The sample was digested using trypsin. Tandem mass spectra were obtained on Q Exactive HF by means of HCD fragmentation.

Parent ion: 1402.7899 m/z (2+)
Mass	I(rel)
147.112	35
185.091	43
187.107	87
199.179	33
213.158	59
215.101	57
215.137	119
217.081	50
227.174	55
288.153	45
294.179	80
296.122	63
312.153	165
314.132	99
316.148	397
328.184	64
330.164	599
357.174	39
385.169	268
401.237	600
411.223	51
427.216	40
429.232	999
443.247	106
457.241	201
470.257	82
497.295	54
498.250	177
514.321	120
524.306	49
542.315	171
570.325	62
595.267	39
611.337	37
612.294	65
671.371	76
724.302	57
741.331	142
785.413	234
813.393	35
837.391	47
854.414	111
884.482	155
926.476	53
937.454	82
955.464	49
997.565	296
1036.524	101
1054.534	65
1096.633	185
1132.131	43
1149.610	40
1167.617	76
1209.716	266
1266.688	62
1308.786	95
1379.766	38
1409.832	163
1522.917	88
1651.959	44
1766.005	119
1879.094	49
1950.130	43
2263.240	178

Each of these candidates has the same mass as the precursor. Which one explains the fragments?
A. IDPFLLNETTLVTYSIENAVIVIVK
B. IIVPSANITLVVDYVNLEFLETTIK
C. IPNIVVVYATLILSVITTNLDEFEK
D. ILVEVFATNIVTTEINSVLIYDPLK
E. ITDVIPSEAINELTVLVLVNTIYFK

ITDVIPSEAINELTVLVLVNTIYFK (E).

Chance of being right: 99%
Annotated peaks: {"b4": 429.232, "a4": 401.237, "b3": 330.164, "internal TDV": 316.148, "y8": 997.565, "internal PSEA": 385.169, "y10": 1209.716, "y6": 785.413, "y3": 457.241, "y9": 1096.633, "y20": 2263.240, "internal PSEAI": 498.250, "b5": 542.315, "b3-18": 312.153, "y12": 1409.832, "y7": 884.482, "a5": 514.321, "y15": 1766.005, "b2": 215.137, "internal ELTV": 443.247, "internal PSE": 314.132, "y11": 1308.786, "y13": 1522.917, "internal DV-28": 187.107, "internal INEL": 470.257, "y2": 294.179, "y5": 671.371, "internal PSEAIN": 612.294, "internal DVI": 328.184, "internal PSE-18": 296.122, "y4": 570.325, "internal VI": 213.158, "internal DV": 215.101, "b9": 926.476, "b4-18": 411.223, "internal TD": 217.081, "y16": 1879.094, "b5-18": 524.306, "y14": 1651.959, "y17": 1950.130, "y20^2": 1132.131, "internal PS": 185.091, "internal IPSE": 427.216, "internal INE": 357.174, "y1": 147.112}